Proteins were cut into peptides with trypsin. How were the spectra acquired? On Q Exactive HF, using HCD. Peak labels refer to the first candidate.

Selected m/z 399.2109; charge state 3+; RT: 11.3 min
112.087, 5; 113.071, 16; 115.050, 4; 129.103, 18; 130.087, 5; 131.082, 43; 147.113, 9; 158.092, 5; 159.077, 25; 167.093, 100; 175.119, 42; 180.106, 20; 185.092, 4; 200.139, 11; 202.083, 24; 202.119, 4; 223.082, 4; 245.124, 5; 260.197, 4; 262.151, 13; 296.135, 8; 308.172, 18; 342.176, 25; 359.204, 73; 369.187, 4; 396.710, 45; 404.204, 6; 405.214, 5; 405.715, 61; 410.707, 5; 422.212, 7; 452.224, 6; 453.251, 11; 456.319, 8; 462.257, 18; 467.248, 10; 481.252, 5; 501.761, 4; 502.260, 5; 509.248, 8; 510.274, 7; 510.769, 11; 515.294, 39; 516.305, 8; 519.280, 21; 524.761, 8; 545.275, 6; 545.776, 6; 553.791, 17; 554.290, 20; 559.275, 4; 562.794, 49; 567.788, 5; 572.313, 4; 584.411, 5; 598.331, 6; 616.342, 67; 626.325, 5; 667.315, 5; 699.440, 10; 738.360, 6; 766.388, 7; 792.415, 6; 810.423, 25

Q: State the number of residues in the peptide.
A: Its length is 11 residues.

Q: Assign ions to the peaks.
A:
y3: 359.204
y6: 616.342
y7++: 405.715
y10++: 562.794
y7-H2O++: 396.710
a2: 131.082
y1: 175.119
y5: 515.294
y3-NH3: 342.176
b2: 159.077
y7: 810.423
int(SN): 202.083
y9++: 519.280
y10-H2O++ isotope: 554.290
y3++: 180.106
y8++: 462.257
int(LH[+57.0215]): 308.172
y10-H2O++: 553.791
y2: 262.151
y9-NH3++: 510.769
y8-H2O++: 453.251
int(SNLH[+57.0215]): 509.248
int(H[+57.0215]T): 296.135
y9-H2O++: 510.274
int(NLH[+57.0215]): 422.212
b7: 738.360
int(H[+57.0215]TGV): 452.224
y7-H2O: 792.415
y6-H2O: 598.331
a3: 245.124
imm R-NH3: 112.087
y1-NH3: 158.092
int(PS): 185.092

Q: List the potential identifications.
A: ASNLH[+57.0215]TGVPSR
Confidence in the match: 90%

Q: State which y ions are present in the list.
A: y1, y2, y3, y5, y6, y7, y8, y9 and y10.